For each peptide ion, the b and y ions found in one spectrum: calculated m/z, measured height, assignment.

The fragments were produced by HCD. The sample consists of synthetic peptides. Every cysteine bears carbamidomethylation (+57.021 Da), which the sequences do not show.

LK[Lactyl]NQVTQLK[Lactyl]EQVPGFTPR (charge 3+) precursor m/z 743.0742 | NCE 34
175.119	85	y1
272.172	73	y2
314.207	132	b2
328.192	5	b5^2
337.685	145	y6^2
373.219	54	y3
378.716	16	b6^2
428.250	47	b3
442.745	6	b7^2
520.288	27	y4
556.309	82	b4
577.309	99	y5
599.346	13	b9^2
655.377	85	b5
674.362	999	y6
756.425	23	b6
773.430	112	y7
884.484	74	b7
900.486	12	y15^2
901.489	122	y8
997.568	97	b8
1030.532	186	y9
1197.684	11	b9
1230.648	72	y10
1326.726	14	b10
1343.732	27	y11

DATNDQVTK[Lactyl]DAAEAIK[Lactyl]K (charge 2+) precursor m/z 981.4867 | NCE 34
147.113	142	y1
187.071	244	b2
288.119	144	b3
347.229	999	y2
402.162	82	b4
460.313	282	y3
517.189	227	b5
531.350	337	y4
645.247	65	b6
660.393	252	y5
731.430	223	y6
744.316	65	b7
802.467	281	y7
917.494	431	y8
1117.610	220	y9
1218.658	703	y10
1317.726	236	y11
1445.785	52	y12
1560.812	86	y13

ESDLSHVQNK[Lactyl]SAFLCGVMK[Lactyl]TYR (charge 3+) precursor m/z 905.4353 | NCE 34
175.119	585	y1
217.082	39	b2
332.109	48	b3
338.182	159	y2
439.230	240	y3
605.789	107	b10^2
639.346	323	y4
649.305	97	b11^2
669.284	137	b6
684.823	74	b12^2
768.352	211	b7
770.387	724	y5
869.455	236	y6
896.411	289	b8
926.476	999	y7
1010.454	197	b9
1086.507	80	y8
1210.570	171	b10
1297.602	108	b11
1368.639	185	b12
1515.707	155	b13

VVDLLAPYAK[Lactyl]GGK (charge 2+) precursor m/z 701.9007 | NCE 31
147.113	155	y1
199.144	269	b2
204.134	10	y2
261.156	129	y3
314.171	781	b3
348.190	11	y6^2
396.716	37	y7^2
427.255	252	b4
432.235	43	y8^2
461.272	263	y4
532.309	316	y5
540.339	64	b5
545.319	37	y10^2
600.337	14	b11^2
611.376	27	b6
628.848	7	b12^2
695.372	39	y6
792.425	999	y7
863.462	611	y8
871.492	18	b8
942.529	3	b9
976.546	295	y9
1089.630	57	y10
1204.657	210	y11

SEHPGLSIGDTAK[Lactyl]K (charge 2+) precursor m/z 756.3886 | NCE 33
147.113	129	y1
217.082	20	b2
347.229	324	y2
354.141	768	b3
418.266	81	y3
451.194	18	b4
508.215	50	b5
519.314	251	y4
579.822	133	y11^2
621.299	64	b6
634.341	44	y5
648.351	112	y12^2
691.362	253	y6
708.331	48	b7
804.446	119	y7
821.415	26	b8
878.437	11	b9
891.478	206	y8
993.464	97	b10
1004.562	72	y9
1061.584	194	y10
1094.511	48	b11
1158.636	999	y11
1165.548	92	b12
1365.664	43	b13